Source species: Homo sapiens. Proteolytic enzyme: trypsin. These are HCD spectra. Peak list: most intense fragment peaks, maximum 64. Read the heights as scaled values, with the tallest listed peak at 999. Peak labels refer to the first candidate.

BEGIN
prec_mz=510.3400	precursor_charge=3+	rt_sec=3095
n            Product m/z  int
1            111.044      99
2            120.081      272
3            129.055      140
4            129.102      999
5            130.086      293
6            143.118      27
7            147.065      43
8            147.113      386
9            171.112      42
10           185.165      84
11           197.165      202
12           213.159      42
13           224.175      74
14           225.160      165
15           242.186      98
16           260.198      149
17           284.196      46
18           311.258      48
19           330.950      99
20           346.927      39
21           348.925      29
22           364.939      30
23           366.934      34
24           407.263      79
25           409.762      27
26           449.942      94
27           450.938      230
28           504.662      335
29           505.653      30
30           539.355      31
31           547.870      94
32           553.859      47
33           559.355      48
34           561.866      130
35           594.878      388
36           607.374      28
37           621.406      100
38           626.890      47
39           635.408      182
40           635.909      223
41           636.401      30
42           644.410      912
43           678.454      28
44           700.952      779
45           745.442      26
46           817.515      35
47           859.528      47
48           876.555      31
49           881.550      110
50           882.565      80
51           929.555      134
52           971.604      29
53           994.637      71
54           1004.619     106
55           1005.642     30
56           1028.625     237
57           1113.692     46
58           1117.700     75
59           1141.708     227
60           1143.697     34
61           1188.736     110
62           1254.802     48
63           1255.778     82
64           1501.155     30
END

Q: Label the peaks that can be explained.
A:
m/z 147.113: y1 +K
m/z 260.198: y2 +I
m/z 407.263: y3 +F
m/z 607.374: y5 +SI
m/z 876.555: y7 +LR
m/z 1004.619: y8 +Q
m/z 1117.700: y9 +L
m/z 559.355: y9++
m/z 1188.736: y10 +A
m/z 594.878: y10++
m/z 644.410: y11++ +V
m/z 700.952: y12++ +L
m/z 242.186: b2 +KL
m/z 561.866: b10++
m/z 635.408: b11++ +F
m/z 129.102: y1-H2O
m/z 130.086: y1-NH3
m/z 859.528: y7-NH3
m/z 635.909: y11-NH3++
m/z 224.175: b2-H2O
m/z 225.160: b2-NH3
m/z 636.401: b6-NH3
m/z 626.890: b11-NH3++
m/z 504.662: precursor-NH3+++
m/z 143.118: int VA-CO
m/z 171.112: int VA
m/z 185.165: int LV-CO
m/z 213.159: int LV
m/z 284.196: int LVA
m/z 120.081: F immonium

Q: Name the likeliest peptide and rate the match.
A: KLVALQLRSIFIK (0.90)

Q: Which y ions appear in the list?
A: y1, y2, y3, y5, y7, y8, y9, y10, y11 and y12.